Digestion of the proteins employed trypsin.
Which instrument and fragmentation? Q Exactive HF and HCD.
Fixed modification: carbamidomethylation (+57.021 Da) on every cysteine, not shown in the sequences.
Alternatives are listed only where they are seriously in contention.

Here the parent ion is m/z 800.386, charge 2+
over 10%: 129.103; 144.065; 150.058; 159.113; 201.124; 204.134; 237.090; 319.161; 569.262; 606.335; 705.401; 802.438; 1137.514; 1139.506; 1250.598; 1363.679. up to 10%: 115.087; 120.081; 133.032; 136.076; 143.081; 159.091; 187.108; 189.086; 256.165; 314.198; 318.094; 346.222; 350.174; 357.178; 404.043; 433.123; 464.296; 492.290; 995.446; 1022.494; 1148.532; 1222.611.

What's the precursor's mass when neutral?
Using (m/z − 1.00728) × 2, the mass is 1598.757 Da.

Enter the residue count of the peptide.
Length: 15 residues.

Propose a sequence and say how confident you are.
* AAIVHNVDSDDLISM, probability 0.99

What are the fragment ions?
150.06 y1; 237.09 y2; 350.17 y3; 143.08 b2; 256.17 b3; 492.29 b5; 606.34 b6; 705.40 b7; 1022.49 b10; 1137.51 b11; 569.26 b11++; 1250.60 b12; 1363.68 b13; 115.09 a2; 464.30 a5; 1222.61 a12; 201.12 internal-IS; 318.09 internal-DSD

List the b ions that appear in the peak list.
b2, b3, b5, b6, b7, b10, b11, b12 and b13.

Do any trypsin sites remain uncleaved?
No.